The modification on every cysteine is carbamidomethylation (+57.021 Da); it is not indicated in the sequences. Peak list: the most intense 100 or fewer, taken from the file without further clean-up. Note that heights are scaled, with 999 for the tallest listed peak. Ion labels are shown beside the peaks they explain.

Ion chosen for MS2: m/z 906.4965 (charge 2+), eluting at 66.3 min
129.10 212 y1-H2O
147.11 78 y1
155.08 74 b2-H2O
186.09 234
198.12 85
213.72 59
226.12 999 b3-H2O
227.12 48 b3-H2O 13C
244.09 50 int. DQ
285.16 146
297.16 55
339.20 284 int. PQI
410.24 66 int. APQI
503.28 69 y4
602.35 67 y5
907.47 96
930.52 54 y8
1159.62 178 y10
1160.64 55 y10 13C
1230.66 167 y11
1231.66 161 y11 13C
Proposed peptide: ATAPQIATQTQVVDQLK
Match probability: 0.90
Other possibilities: n/a
Molecular formula: C78H134N22O27
Monoisotopic mass: 1810.9789 Da
Cleavages seen: 6 of 16
Precursor neutral mass: 1810.978 Da

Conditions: Sample species: Microbacterium sp. LEw-1055. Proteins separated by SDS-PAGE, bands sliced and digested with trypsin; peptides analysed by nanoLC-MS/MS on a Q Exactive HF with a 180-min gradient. Conditions of this sample: strain: Viu22. The protease used was trypsin. Data acquired on Q Exactive HF.